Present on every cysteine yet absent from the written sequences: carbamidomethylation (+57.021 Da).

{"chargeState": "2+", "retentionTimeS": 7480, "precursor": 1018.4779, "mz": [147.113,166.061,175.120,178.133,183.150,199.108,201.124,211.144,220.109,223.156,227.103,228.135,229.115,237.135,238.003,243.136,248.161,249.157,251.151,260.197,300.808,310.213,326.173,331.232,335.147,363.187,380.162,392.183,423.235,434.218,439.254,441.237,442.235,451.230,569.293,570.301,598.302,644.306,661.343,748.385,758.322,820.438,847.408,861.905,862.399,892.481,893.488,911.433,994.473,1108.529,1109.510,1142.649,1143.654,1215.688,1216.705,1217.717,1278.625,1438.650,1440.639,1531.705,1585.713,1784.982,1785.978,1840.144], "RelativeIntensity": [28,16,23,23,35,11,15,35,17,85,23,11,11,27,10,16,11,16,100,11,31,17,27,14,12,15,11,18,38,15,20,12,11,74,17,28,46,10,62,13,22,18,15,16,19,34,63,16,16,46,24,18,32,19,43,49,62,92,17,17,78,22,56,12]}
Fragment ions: y1 (175.120) | y2 (335.147) | a4 (423.235) | y3 (434.218) | b4 (451.230) | a5 (570.301) | b5 (598.302) | y5-NH3 (644.306) | y5 (661.343) | b6 (758.322) | y7 (847.408) | y14++ (861.905) | y14++ M+1 (862.399) | y15++ (911.433) | y8 (994.473) | y9 (1108.529) | y11 (1278.625) | y12 (1438.650) | y13 (1585.713)
Proposed sequence: VDVHFCGINFADNLVCR (very high)
Precursor error: +0.4 ppm | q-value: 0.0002 | Measured neutral mass: 2034.941 Da | Order taken from the database: V1-D2, G7-I8, A11-D12, N13-L14

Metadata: Origin (species): Rattus norvegicus. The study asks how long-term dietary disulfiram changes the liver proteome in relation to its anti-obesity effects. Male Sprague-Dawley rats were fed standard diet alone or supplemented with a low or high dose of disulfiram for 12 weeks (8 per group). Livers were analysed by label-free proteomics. The sample: strain: Sprague-Dawley; material: liver; treatment: none (standard diet alone); dose: 0 mg/kg body weight; medium: standard diet; time: 12 weeks. Digestion of the proteins employed trypsin. Spectra from Q Exactive, fragmentation method HCD.